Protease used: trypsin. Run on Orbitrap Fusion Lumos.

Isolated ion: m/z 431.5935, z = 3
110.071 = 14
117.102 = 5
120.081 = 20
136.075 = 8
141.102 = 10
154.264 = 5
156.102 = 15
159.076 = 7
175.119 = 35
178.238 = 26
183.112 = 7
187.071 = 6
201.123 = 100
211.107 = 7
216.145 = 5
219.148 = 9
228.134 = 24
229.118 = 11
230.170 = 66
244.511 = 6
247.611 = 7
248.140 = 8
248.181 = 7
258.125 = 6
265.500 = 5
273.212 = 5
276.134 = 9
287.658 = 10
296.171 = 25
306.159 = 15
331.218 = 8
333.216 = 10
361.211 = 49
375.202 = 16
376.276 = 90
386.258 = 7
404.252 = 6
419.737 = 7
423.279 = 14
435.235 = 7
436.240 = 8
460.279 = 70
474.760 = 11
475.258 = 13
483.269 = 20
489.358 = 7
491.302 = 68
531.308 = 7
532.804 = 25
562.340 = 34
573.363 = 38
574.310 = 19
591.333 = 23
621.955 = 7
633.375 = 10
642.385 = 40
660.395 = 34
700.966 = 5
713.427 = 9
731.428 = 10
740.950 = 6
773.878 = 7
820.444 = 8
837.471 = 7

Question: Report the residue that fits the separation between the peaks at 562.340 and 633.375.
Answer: Difference 71.035, in line with alanine (A) (residue mass 71.037).

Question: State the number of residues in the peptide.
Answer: 8 residues.

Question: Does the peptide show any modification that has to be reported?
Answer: Yes. Present: a TMT 6/10/11-plex tag on the N-terminus and a TMT 6/10/11-plex tag on K8.

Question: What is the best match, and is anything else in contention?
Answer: [+229.1629]-MVLSAADK[+229.1629] (0.99)

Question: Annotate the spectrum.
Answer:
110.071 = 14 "?"
117.102 = 5 "?"
120.081 = 20 "?"
136.075 = 8 "?"
141.102 = 10 "?"
154.264 = 5 "?"
156.102 = 15 "?"
159.076 = 7 "?"
175.119 = 35 "?"
178.238 = 26 "?"
183.112 = 7 "?"
187.071 = 6 "?"
201.123 = 100 "?"
211.107 = 7 "?"
216.145 = 5 "?"
219.148 = 9 "?"
228.134 = 24 "?"
229.118 = 11 "?"
230.170 = 66 "intact tag"
244.511 = 6 "?"
247.611 = 7 "?"
248.140 = 8 "?"
248.181 = 7 "?"
258.125 = 6 "?"
265.500 = 5 "?"
273.212 = 5 "?"
276.134 = 9 "?"
287.658 = 10 "?"
296.171 = 25 "?"
306.159 = 15 "?"
331.218 = 8 "?"
333.216 = 10 "a1"
361.211 = 49 "b1"
375.202 = 16 "?"
376.276 = 90 "y1"
386.258 = 7 "?"
404.252 = 6 "?"
419.737 = 7 "?"
423.279 = 14 "?"
435.235 = 7 "?"
436.240 = 8 "?"
460.279 = 70 "b2"
474.760 = 11 "?"
475.258 = 13 "?"
483.269 = 20 "?"
489.358 = 7 "?"
491.302 = 68 "y2"
531.308 = 7 "?"
532.804 = 25 "?"
562.340 = 34 "y3"
573.363 = 38 "b3"
574.310 = 19 "?"
591.333 = 23 "?"
621.955 = 7 "?"
633.375 = 10 "y4"
642.385 = 40 "b4-H2O"
660.395 = 34 "b4"
700.966 = 5 "?"
713.427 = 9 "b5-H2O"
731.428 = 10 "b5"
740.950 = 6 "?"
773.878 = 7 "?"
820.444 = 8 "?"
837.471 = 7 "?"

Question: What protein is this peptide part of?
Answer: Hemoglobin subunit alpha (HBA, P01966, Bos taurus), residues 1 to 8 (shared; other genes: 2).